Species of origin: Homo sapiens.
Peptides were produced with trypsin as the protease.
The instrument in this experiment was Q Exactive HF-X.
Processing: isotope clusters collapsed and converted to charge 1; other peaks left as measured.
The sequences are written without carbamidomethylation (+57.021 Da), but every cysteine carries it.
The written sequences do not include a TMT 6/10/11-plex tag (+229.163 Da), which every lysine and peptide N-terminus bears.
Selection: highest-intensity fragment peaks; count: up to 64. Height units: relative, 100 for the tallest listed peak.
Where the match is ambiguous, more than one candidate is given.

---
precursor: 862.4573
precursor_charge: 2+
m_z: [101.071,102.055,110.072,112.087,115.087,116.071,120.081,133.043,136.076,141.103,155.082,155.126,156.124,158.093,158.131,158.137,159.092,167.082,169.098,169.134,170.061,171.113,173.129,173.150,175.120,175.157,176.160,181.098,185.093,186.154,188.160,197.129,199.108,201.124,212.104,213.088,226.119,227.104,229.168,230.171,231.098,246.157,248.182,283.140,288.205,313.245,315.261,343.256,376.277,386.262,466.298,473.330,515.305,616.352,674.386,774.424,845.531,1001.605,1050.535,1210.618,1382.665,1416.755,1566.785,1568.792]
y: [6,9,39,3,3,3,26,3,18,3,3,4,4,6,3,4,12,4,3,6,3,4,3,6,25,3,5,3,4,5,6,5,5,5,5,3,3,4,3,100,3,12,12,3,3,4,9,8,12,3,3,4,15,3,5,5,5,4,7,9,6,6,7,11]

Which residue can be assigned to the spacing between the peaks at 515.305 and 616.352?
With a residue mass of 101.048, threonine (T) matches the gap of 101.047.

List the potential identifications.
IGDTASFEVSLEAR
Confidence: 0.99
Could also be: none

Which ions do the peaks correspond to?
102.055 -> imm(E) | 112.087 -> imm(R-NH3) | 120.081 -> imm(F) | 158.093 -> y1-NH3 | 175.120 -> y1 | 230.171 -> tag ion | 246.157 -> y2 | 315.261 -> a1 | 343.256 -> b1 | 515.305 -> b3 | 616.352 -> b4 | 674.386 -> y6 | 774.424 -> b6 | 1050.535 -> b8